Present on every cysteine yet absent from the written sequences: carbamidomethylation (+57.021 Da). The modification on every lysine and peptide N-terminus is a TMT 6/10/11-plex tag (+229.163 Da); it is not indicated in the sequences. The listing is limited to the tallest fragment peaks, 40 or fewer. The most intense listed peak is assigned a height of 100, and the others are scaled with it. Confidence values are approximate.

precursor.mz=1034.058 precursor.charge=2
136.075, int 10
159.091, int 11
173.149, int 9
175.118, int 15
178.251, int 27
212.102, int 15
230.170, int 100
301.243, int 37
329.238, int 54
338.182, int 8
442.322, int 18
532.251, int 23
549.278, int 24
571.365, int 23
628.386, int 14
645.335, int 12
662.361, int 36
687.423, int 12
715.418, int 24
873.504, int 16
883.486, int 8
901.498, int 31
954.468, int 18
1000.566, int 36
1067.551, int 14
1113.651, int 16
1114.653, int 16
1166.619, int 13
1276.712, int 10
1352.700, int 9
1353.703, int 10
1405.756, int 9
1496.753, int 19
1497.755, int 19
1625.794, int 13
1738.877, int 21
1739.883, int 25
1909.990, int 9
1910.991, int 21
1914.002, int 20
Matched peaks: {"y1": 175.12, "y2": 338.18, "y4": 549.28, "y5": 662.36, "y7": 954.47, "y8": 1067.55, "y9": 1166.62, "y10": 1352.70, "y12": 1496.75, "y13": 1625.79, "y14": 1738.88, "b1": 329.24, "b2": 442.32, "b3": 571.37, "b4": 628.39, "b5": 715.42, "b6": 901.50, "b7": 1000.57, "b8": 1113.65, "b9": 1276.71, "b10": 1405.76, "y4-NH3": 532.25, "y5-NH3": 645.34, "b6-H2O": 883.49, "a1": 301.24, "a5": 687.42, "a6": 873.50, "internal PN": 212.10, "Imm-Y": 136.08, "Imm-W": 159.09, "intact tag": 230.17, "b8 isotope": 1114.65, "y10 isotope": 1353.70, "y12 isotope": 1497.76, "y14 isotope": 1739.88}
Interpretation: VLEGSWVLYELPNYR
Certainty: 0.99
Modified residues: only the fixed ones
Molecular formula: C95[13C]4H148N21[15N]O26
Monoisotopic mass: 2066.1040 Da
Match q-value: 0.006
From protein: Gamma-crystallin D (CRYGD, P08209)
Residues: 126-140
Observed mass: 2066.101 Da
Specificity: one end was not made by the enzyme
Order not shown by the fragments: P12-N13

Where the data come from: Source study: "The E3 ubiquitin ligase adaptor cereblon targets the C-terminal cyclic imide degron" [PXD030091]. The study's record names Homo sapiens and Bos taurus. Recorded for this sample: material: eye lens; extract: tryptic peptides, high-pH reversed-phase fraction; fraction: 4. Enzymatic digestion was performed using trypsin. Fragmentation: HCD; instrument: Orbitrap Fusion Lumos.